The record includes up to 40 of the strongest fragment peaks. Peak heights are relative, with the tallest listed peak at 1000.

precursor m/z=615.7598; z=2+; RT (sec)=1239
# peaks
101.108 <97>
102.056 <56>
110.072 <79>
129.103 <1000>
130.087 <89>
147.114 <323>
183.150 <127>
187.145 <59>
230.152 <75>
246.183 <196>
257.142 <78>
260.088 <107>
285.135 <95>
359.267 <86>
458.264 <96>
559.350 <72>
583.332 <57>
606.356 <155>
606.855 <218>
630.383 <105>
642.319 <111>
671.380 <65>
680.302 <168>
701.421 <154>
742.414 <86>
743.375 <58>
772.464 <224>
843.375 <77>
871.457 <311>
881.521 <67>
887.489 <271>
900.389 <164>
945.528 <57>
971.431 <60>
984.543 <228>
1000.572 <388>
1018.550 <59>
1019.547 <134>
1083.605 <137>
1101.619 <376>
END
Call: SGDAGYFDDAGR (90%)
PTMs: none
Molecular formula: C51H71N15O21
Calculated monoisotopic mass: 1229.4949 Da
Cleavages seen: 4 of 11
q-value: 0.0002
Protein: Long-chain fatty acid--CoA ligase (C3Y92_15955, A0A4P6HN42)
Location: 450-461
Neutral mass: 1229.505 Da
Stretches of unproven order: S1-D3, F7-R12
Annotated peaks:
mz,ion
260.088,b3
680.302,y6
843.375,y7
900.389,y8
971.431,y9
Looks chimeric with: KTLDAAAAEIVK, charge 2, m/z 615.36; its peaks: y1 147.114, b2 230.152, y2 246.183, y3 359.267, b4 458.264, y5 559.350, y6 630.383, b7 671.380, y7 701.421, b8 742.414, y8 772.464, b9 871.457, y9 887.489, b10 984.543, y10 1000.572, b11 1083.605, y11 1101.619

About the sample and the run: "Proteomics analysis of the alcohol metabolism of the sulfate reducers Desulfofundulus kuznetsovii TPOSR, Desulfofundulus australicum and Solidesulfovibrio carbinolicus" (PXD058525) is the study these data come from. Protein digestion was performed with trypsin. Instrument = Orbitrap Exploris 480; fragmentation = HCD.